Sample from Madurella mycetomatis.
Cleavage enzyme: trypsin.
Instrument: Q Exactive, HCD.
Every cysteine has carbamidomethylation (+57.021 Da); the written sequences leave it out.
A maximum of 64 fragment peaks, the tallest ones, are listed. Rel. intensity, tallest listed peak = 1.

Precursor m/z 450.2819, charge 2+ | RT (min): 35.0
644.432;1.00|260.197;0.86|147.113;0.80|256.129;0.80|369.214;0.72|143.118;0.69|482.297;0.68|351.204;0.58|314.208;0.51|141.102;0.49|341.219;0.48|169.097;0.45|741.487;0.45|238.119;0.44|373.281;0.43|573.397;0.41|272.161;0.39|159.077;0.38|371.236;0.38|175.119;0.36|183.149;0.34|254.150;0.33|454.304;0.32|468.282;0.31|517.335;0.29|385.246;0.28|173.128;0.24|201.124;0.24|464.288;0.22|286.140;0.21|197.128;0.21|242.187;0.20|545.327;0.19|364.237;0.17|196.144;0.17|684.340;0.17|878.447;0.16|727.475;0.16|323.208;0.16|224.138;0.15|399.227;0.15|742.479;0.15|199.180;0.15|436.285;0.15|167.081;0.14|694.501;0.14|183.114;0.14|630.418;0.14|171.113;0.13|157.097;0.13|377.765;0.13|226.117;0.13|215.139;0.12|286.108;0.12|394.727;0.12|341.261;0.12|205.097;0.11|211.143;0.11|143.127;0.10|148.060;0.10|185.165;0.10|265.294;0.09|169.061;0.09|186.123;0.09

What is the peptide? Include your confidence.
ASPASILIK, probability 99%

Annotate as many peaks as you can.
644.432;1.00 [y_6]|260.197;0.86 [y_2]|147.113;0.80 [y_1]|256.129;0.80 [b_3]|369.214;0.72 [PASI internal]|143.118;0.69 [n/a]|482.297;0.68 [PASIL internal]|351.204;0.58 [n/a]|314.208;0.51 [y_6-NH3++]|141.102;0.49 [n/a]|341.219;0.48 [n/a]|169.097;0.45 [n/a]|741.487;0.45 [y_7]|238.119;0.44 [b_3-H2O]|373.281;0.43 [y_3]|573.397;0.41 [y_5]|272.161;0.39 [ASI internal]|159.077;0.38 [b_2]|371.236;0.38 [n/a]|175.119;0.36 [n/a]|183.149;0.34 [n/a]|254.150;0.33 [ASI-H2O internal]|454.304;0.32 [n/a]|468.282;0.31 [n/a]|517.335;0.29 [n/a]|385.246;0.28 [ASIL internal]|173.128;0.24 [n/a]|201.124;0.24 [n/a]|464.288;0.22 [n/a]|286.140;0.21 [n/a]|197.128;0.21 [n/a]|242.187;0.20 [y_2-H2O]|545.327;0.19 [n/a]|364.237;0.17 [n/a]|196.144;0.17 [n/a]|684.340;0.17 [n/a]|878.447;0.16 [n/a]|727.475;0.16 [n/a]|323.208;0.16 [n/a]|224.138;0.15 [n/a]|399.227;0.15 [n/a]|742.479;0.15 [n/a]|199.180;0.15 [n/a]|436.285;0.15 [n/a]|167.081;0.14 [n/a]|694.501;0.14 [n/a]|183.114;0.14 [n/a]|630.418;0.14 [n/a]|171.113;0.13 [n/a]|157.097;0.13 [n/a]|377.765;0.13 [n/a]|226.117;0.13 [n/a]|215.139;0.12 [n/a]|286.108;0.12 [n/a]|394.727;0.12 [n/a]|341.261;0.12 [n/a]|205.097;0.11 [n/a]|211.143;0.11 [n/a]|143.127;0.10 [n/a]|148.060;0.10 [n/a]|185.165;0.10 [n/a]|265.294;0.09 [n/a]|169.061;0.09 [n/a]|186.123;0.09 [n/a]